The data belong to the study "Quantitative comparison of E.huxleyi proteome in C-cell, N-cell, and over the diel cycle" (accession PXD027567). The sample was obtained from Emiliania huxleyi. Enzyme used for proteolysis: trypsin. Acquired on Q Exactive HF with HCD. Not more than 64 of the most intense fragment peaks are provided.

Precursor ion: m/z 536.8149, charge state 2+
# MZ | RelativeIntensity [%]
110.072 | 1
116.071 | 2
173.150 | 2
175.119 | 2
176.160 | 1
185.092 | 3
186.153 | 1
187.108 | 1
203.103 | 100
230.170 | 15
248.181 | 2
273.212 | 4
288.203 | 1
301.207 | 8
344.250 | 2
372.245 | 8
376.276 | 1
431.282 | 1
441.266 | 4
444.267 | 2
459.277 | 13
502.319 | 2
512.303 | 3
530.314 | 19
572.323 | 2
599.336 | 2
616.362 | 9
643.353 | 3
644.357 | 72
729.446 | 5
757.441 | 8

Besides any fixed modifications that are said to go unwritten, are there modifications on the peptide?
Affirmative: a TMT 6/10/11-plex tag on the N-terminus.

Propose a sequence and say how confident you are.
[TMT6plex]-AASANIIPS (confidence 99%)

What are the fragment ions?
y(2) 203.103 | b(5) 644.357 | b(4) 530.314 | tag ion 230.170 | b(3) 459.277 | a(5) 616.362 | b(2) 372.245 | b(1) 301.207 | b(6) 757.441 | a(6) 729.446 | b(3)-H2O 441.266 | a(1) 273.212 | b(4)-H2O 512.303 | y(2)-H2O 185.092 | a(4) 502.319 | a(2) 344.250 | a(3) 431.282